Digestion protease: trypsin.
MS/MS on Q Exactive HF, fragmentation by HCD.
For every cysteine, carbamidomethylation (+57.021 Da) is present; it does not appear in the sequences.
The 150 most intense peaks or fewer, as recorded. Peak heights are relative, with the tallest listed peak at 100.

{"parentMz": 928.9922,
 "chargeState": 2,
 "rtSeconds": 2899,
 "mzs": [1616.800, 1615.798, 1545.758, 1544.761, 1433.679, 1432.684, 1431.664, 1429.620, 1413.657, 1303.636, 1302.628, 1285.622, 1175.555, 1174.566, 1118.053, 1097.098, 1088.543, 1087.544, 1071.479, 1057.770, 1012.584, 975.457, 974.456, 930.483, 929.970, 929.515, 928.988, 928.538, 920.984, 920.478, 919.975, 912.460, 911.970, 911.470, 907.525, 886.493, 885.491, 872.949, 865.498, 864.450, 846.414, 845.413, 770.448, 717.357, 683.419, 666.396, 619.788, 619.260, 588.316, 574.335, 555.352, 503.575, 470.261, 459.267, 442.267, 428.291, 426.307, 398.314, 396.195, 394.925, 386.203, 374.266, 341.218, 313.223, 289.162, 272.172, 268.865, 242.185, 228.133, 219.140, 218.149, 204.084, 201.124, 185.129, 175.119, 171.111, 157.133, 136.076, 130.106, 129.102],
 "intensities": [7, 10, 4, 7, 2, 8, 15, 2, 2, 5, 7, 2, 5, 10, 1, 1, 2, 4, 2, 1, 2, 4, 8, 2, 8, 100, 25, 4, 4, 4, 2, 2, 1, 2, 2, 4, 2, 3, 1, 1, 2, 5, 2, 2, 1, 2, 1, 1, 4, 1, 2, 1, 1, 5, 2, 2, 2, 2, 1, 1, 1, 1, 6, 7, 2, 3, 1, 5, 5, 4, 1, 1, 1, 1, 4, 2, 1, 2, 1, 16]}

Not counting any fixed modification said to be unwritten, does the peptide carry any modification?
Nope.

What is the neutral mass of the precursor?
It is 1855.970 Da, since (m/z − 1.00728) × 2 gives that value.

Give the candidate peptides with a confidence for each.
LKAIEQSIEQEEGLNR (high, 99%)

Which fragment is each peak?
928.988 (precursor++) | 1431.664 (y12) | 1174.566 (y10) | 1615.798 (y14) | 974.456 (y8) | 313.223 (b3) | 1302.628 (y11) | 1616.800 (y14 isotope) | 1544.761 (y13) | 242.185 (b2) | 845.413 (y7) | 1303.636 (y11 isotope) | 459.267 (y4) | 228.133 (int LN) | 920.984 (precursor-NH3++ isotope) | 175.119 (y1) | 1545.758 (y13 isotope) | 588.316 (y5) | 920.478 (precursor-NH3++) | 975.457 (y8 isotope) | 1087.544 (y9) | 846.414 (y7 isotope) | 1413.657 (y12-H2O) | 426.307 (b4) | 717.357 (y6) | 919.975 (precursor-H2O++) | 289.162 (y2) | 171.111 (int GL) | 442.267 (b8++) | 1285.622 (y11-NH3) | 555.352 (b5) | 666.396 (b6-NH3) | 1088.543 (y9 isotope) | 770.448 (b7) | 398.314 (a4) | 1012.584 (b9) | 185.129 (int AI) | 201.124 (int SI) | 683.419 (b6) | 157.133 (int AI-CO)

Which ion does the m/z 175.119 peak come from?
You are looking at y1 at m/z 175.119, which corresponds to the last residue (R), charge 1+.

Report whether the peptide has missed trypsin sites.
The chain stayed uncut after K2, which makes 1.

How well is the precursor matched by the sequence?
Error +3.2 ppm vs. calculated m/z 928.9893.

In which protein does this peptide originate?
Syntaxin-1B (STX1B, P61266), residues 92 to 107.